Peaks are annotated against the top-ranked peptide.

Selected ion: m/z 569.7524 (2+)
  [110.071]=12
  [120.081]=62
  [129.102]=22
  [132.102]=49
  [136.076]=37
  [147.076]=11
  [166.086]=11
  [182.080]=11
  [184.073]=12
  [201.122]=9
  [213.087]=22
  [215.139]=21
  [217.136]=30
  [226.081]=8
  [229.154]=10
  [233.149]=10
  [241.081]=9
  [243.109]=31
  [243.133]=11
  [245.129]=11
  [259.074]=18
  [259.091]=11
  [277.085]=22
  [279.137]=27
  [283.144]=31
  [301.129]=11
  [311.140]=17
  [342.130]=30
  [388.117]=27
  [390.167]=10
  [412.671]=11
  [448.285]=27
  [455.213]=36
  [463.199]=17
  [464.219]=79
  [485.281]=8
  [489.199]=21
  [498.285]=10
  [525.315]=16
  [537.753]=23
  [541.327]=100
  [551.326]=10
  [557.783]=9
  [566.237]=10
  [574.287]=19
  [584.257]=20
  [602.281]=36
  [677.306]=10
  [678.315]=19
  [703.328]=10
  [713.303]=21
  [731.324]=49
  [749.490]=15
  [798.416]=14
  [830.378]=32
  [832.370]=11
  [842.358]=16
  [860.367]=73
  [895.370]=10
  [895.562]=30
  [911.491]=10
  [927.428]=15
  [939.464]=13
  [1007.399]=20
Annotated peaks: imm. F = 120.081, y1 = 132.102, y2-CH4SO = 215.139, a2 = 217.136, b2 = 245.129, y2 = 279.137, int PDE = 342.130, y3-H2O = 390.167, int PDEL = 455.213, b4 = 489.199, precursor-CH4SO++ = 537.753, a5 = 574.287, int PDELE = 584.257, b5 = 602.281, a6 = 703.328, int PDELEE = 713.303, b6 = 731.324, y7-CH4SO = 830.378, a7 = 832.370, b7-H2O = 842.358, b7 = 860.367, y8-CH4SO = 927.428, b8 = 1007.399
Best hit: FPDELEEM[Oxidation]L [99%]
Modified residues: oxidation on M8
Molecular formula: C50H75N9O19S
Error: +0.2 ppm
Explained intensity: 45%
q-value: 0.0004
Protein: Phosphatidylinositol 4,5-bisphosphate 3-kinase catalytic subunit beta isoform (PIK3CB, P42338)
Position in protein: 465-473
Protein's organism: Homo sapiens
Order not fixed by the main ion series: F1-P2, D3-E4

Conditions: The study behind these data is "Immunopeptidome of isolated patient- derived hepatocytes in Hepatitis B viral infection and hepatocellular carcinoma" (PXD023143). This sample is of Homo sapiens origin. Experimental condition: extract: HLA-I bound peptides (immunoprecipitation). The peptides were not produced by a protease digestion step. The peptide ions were fragmented by HCD; the mass spectrometer was Orbitrap Fusion Lumos.